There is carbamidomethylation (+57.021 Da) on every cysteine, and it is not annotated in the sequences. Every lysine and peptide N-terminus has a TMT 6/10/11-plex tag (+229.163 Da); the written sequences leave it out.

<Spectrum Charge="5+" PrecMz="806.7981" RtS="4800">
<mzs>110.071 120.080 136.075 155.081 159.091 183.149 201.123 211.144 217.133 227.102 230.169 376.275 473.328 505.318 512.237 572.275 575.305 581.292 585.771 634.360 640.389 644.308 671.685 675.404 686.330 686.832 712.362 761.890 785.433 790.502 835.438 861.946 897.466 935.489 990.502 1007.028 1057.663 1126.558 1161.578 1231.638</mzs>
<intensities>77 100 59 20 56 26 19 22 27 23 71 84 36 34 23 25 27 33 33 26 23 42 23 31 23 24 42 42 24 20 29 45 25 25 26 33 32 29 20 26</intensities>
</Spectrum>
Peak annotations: 110.071: immonium H | 120.080: immonium F | 230.169: intact tag | 376.275: y1 | 505.318: y2 | 512.237: b8-18^2 | 581.292: y8^2 | 585.771: b9-18^2 | 634.360: y3 | 644.308: b10^2 | 935.489: y6 | 1161.578: y8
Assignment: ADHASENSFVFGGPFLTDESSLLAFPEATEEEK (30%); or ADHSSENAFVFGGPFLTDESSLLAFPEATEEEK (25%)
Another sequence also explains some of the peaks.

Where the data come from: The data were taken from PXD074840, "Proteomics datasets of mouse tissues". Biological source: Mus musculus. Tissue-resolved proteome and N-glycoproteome atlas of adult male and female C57BL/6N mice across many tissues. Each tissue was analysed as a TMT 11-plex set of five males and five females plus a pooled reference. Conditions of this sample: strain: C57BL/6N; sex: male and female mixed in TMT set. Enzyme: trypsin. Which instrument and fragmentation? Orbitrap Exploris 240 and HCD.